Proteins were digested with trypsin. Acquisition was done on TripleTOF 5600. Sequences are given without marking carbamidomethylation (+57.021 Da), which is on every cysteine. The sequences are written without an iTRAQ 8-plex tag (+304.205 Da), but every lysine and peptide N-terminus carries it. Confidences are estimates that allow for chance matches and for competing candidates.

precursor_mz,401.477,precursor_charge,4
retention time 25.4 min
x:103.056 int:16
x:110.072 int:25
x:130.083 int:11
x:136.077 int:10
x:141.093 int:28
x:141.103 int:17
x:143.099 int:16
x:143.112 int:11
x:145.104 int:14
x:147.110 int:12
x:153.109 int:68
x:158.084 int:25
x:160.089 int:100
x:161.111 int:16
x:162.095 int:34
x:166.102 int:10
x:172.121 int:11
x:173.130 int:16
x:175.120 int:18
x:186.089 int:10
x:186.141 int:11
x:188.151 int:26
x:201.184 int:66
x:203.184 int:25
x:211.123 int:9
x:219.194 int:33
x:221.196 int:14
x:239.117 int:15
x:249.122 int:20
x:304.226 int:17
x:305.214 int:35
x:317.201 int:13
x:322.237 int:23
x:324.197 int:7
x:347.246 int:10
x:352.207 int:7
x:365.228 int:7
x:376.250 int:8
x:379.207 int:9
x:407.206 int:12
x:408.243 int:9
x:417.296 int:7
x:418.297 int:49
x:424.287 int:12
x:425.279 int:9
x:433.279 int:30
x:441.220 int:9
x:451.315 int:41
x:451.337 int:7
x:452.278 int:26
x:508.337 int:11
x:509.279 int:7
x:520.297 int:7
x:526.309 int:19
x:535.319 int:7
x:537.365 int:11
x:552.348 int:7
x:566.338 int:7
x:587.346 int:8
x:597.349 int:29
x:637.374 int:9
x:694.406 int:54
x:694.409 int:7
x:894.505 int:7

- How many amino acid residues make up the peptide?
  11 residues long.

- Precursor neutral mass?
  1601.879 Da, i.e. (m/z − 1.00728) × 4.

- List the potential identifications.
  {"QFESLPATHIR": "confident"}

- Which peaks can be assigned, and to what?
  694.41 (y6), 305.21 (tag ion), 433.28 (b1), 597.35 (y5), 110.07 (H immonium), 526.31 (y4), 175.12 (y1), 408.24 (y3-NH3), 894.51 (y8), 509.28 (y4-NH3), 552.35 (a2)

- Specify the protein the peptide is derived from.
  Metastasis-associated protein MTA2 (Mta2, Q9R190), residues 93 to 103.